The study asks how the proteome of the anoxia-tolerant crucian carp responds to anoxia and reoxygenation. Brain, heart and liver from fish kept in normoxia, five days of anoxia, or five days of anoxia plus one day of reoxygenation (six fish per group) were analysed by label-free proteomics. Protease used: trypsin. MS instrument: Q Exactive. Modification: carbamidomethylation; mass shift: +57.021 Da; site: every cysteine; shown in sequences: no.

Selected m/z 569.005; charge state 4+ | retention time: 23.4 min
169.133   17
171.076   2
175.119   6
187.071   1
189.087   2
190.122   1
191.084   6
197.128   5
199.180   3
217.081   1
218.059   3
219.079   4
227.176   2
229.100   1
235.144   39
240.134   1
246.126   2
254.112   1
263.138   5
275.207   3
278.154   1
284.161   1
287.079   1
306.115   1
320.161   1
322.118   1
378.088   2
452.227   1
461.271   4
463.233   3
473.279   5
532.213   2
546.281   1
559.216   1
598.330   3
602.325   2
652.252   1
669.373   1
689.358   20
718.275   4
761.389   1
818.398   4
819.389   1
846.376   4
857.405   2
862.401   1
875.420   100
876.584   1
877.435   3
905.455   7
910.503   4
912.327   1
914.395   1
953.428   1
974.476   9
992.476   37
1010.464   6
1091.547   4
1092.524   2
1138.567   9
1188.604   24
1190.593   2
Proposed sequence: SMSTTSCGCLPVSGSYHGEKK, probability 99%
PTMs: only the fixed ones
Formula: C92H149N27O34S3
Monoisotopic mass: 2271.9922 Da
Share of listed intensity explained: 28%
Neutral mass: 2271.991 Da
Cleavage: one end was not made by the enzyme
Peak identities: a2 = 191.084, b2 = 219.079, y2 = 275.207, int. PVS = 284.161, b3 = 306.115, int. CGC = 378.088, int. HGEK = 452.227, y4 = 461.271, y10++ = 546.281, y5 = 598.330, y6 = 761.389, y8 = 905.455, y9-H2O = 974.476, y9 = 992.476, y10 = 1091.547, y11 = 1188.604